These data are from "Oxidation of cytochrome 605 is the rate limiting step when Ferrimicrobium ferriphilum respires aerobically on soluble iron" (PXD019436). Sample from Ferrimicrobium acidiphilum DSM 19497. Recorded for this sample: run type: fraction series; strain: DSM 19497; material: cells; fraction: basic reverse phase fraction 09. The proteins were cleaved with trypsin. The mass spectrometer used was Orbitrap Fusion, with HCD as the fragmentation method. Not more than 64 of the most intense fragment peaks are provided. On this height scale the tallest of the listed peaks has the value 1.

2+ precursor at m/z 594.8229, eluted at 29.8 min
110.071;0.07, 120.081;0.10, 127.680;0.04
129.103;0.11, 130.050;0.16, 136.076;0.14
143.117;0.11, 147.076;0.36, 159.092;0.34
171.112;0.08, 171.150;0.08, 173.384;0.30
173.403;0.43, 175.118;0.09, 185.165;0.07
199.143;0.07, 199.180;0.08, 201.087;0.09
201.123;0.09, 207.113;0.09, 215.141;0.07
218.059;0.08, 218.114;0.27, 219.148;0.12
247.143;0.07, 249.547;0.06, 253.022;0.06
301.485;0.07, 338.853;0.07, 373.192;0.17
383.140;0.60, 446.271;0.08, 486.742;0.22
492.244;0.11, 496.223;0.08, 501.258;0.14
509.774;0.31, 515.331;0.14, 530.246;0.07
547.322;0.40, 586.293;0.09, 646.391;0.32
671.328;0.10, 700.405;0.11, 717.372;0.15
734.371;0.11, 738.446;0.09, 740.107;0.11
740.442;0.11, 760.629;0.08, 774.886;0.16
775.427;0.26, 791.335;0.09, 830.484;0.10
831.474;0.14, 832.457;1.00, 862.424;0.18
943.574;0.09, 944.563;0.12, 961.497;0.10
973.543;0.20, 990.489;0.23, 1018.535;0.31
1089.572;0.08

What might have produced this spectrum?
VAWGEVTTAVR (prob. 99%)

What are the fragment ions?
{"143.117": "a2", "159.092": "Imm-W", "171.112": "b2", "175.118": "y1", "446.271": "y4", "501.258": "y9-NH3(2+)", "509.774": "y9(2+)", "547.322": "y5", "646.391": "y6", "775.427": "y7", "832.457": "y8", "1018.535": "y9", "1089.572": "y10"}